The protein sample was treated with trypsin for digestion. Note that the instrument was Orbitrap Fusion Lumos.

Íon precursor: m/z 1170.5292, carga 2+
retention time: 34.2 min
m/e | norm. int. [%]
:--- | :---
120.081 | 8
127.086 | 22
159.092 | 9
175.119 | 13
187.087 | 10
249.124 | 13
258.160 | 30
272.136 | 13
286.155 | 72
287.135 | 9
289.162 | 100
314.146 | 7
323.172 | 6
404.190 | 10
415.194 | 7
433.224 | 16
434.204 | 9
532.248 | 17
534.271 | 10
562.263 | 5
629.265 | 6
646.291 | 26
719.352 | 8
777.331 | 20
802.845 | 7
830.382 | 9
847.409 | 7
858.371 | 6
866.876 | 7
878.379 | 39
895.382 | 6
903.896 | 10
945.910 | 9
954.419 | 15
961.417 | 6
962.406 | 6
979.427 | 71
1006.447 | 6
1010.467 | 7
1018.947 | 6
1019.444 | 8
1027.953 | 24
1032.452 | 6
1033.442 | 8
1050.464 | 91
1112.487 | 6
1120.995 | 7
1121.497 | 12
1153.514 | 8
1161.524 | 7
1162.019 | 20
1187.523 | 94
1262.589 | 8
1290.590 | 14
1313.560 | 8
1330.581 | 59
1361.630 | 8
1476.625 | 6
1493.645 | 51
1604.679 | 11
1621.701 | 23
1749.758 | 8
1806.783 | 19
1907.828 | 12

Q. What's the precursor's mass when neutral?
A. 2339.044 Da, calculated as (m/z − 1.00728) × 2.

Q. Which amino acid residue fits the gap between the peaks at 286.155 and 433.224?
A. They sit 147.069 apart, and that matches phenylalanine (F) (residue mass 147.068).

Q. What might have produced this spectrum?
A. VWFTGQQYE[Methyl]HATTMNQDNR - high, 90%

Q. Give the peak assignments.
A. 120.081 immonium F, 159.092 immonium W, 175.119 y1, 249.124 int FT, 258.160 a2, 272.136 y2-NH3, 286.155 b2, 287.135 int TGQ, 289.162 y2, 314.146 int GQQ, 404.190 y3, 415.194 int TGQQ, 433.224 b3, 434.204 int FTGQ, 532.248 y4, 534.271 b4, 629.265 y5-NH3, 646.291 y5, 719.352 b6, 777.331 y6, 802.845 y13-NH3^2+, 830.382 b7-NH3, 847.409 b7, 866.876 y14-NH3^2+, 878.379 y7, 895.382 y15-NH3^2+, 903.896 y15^2+, 945.910 y16-NH3^2+, 954.419 y16^2+, 961.417 y8-H2O, 962.406 y8-NH3, 979.427 y8, 1010.467 b8, 1018.947 y17-H2O^2+, 1019.444 y17-NH3^2+, 1027.953 y17^2+, 1032.452 y9-H2O, 1033.442 y9-NH3, 1050.464 y9, 1112.487 y18-NH3^2+, 1120.995 y18^2+, 1121.497 y18^2+ M+1, 1161.524 parent-H2O^2+, 1162.019 parent-NH3^2+, 1187.523 y10, 1262.589 a10, 1290.590 b10, 1313.560 y11-NH3, 1330.581 y11, 1361.630 b11, 1476.625 y12-NH3, 1493.645 y12, 1604.679 y13-NH3, 1621.701 y13, 1749.758 y14, 1806.783 y15, 1907.828 y16

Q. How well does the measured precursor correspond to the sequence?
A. With a calculated m/z of 1170.5267, the error comes to +2.1 ppm.